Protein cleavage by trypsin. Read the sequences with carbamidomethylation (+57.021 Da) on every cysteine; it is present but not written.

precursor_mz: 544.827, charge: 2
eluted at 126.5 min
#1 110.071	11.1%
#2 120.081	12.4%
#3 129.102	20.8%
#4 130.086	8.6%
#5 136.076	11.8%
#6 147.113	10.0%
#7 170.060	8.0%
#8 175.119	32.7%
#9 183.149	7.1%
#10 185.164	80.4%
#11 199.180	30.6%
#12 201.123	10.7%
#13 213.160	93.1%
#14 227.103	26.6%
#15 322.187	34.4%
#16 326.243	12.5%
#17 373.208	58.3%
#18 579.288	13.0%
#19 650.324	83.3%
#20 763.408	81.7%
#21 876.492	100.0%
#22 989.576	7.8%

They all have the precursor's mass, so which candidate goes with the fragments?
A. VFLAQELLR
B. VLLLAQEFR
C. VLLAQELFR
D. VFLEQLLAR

(B)
How many b and y ions match? 2 for A, 9 for B, 7 for C and 2 for D.

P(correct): 0.99
Peaks accounted for: 120.081 = F immonium | 175.119 = y1 | 185.164 = a2 | 213.160 = b2 | 322.187 = y2 | 326.243 = b3 | 579.288 = y4 | 650.324 = y5 | 763.408 = y6 | 876.492 = y7 | 989.576 = y8